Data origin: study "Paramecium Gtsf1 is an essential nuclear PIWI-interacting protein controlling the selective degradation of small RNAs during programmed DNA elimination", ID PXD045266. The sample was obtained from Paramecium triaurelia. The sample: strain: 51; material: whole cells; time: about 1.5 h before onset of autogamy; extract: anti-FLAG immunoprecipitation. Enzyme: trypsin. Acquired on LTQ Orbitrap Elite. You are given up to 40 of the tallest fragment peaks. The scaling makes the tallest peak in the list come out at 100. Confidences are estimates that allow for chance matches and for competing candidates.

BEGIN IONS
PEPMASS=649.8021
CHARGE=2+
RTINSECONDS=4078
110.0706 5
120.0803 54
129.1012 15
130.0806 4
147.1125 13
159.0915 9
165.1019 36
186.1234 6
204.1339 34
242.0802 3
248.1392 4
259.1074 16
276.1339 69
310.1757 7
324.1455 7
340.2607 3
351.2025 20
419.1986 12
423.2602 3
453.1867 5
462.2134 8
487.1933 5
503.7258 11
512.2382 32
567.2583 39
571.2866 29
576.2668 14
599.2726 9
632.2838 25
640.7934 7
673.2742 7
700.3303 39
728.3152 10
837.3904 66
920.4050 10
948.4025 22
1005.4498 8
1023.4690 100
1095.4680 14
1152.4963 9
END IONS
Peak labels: 147.1125 = y1, 204.1339 = y2, 351.2025 = y3, 571.2866 = y5, 700.3303 = y6, 837.3904 = y7, 419.1986 = y7²⁺, 1023.4690 = y8, 512.2382 = y8²⁺, 576.2668 = y9²⁺, 276.1339 = b2, 462.2134 = b3, 599.2726 = b4, 728.3152 = b5, 948.4025 = b7, 1095.4680 = b8, 1152.4963 = b9, 129.1012 = y1-H2O, 186.1234 = y2-H2O, 1005.4498 = y8-H2O, 503.7258 = y8-NH3²⁺, 567.2583 = y9-H2O²⁺, 259.1074 = b2-NH3, 248.1392 = a2, 920.4050 = a7, 640.7934 = parent-H2O²⁺, 324.1455 = int WH, 453.1867 = int WHE, 487.1933 = int HEGY, 110.0706 = imm. H, 120.0803 = imm. F, 159.0915 = imm. W
Proposed sequence: FQWHEGYFGK, 99%
Explained intensity: 89%; Cleavages seen: 8 of 9; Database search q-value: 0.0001; Observed mass: 1297.590 Da